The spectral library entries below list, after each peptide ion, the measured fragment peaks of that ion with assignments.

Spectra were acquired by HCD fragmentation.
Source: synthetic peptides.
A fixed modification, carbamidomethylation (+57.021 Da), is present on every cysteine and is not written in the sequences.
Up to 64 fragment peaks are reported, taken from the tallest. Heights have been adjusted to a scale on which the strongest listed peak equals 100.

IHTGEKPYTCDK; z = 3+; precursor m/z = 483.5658
110.071 3 imm H
129.102 10 y(1)-18
130.087 1 y(1)-17
147.113 3 y(1)
166.061 12
207.160 1
223.155 5 a(2)
234.124 9
239.114 1 int HT
240.134 2
251.150 33 b(2)
262.140 1 y(2)
288.119 2 int TGE
324.677 2 b(6)-18^2+
352.198 4 b(3)
373.204 1 b(7)-18^2+
382.208 1 b(7)^2+
383.167 1 y(6)-18^2+
392.171 22 y(6)^2+
416.214 1 int TGEK
422.171 1 y(3)
439.868 19
445.871 57 y(11)^3+
456.218 3 y(7)^2+
471.559 2
471.889 3
477.563 100 precursor-18^3+
520.252 2 b(5)-18
523.218 5 y(4)
538.262 4 b(5)
549.251 11 y(9)^2+
553.273 1
590.769 6 y(10)-18^2+
595.249 2
599.774 96 y(10)^2+
602.339 4
603.287 1
604.764 1
642.787 3 b(11)-18^2+
648.347 2 b(6)-18
651.793 4 b(11)^2+
659.298 5 y(11)-18^2+
666.358 4 b(6)
668.304 12 y(11)^2+
686.281 5 y(5)
783.334 15 y(6)
1052.436 1
Posterior probability: 99%